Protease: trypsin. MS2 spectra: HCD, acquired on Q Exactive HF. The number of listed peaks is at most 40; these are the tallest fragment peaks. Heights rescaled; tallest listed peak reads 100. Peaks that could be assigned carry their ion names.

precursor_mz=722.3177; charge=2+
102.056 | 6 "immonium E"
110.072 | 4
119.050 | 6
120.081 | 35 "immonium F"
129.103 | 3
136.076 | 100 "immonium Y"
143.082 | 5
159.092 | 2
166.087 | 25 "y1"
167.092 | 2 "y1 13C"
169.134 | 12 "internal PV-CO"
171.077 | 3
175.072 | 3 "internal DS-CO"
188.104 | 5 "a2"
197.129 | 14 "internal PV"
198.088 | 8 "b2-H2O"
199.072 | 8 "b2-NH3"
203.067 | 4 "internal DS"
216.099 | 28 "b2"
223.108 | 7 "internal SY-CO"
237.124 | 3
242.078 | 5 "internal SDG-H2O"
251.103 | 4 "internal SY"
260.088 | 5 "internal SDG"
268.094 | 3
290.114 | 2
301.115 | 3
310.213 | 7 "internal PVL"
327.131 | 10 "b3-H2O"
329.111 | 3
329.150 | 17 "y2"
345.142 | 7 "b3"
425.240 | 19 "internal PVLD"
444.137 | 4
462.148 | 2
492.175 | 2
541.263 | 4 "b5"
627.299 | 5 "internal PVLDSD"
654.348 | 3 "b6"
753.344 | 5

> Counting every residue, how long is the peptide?
It has 13 residues.

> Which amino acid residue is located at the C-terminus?
Phenylalanine, symbol F.

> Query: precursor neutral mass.
1442.621 Da, the result of (m/z minus 1.00728) times 2.

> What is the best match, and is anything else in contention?
NTEPVLDSDGSYF [near certain]

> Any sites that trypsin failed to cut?
Zero missed sites.

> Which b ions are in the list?
b2, b3, b5 and b6.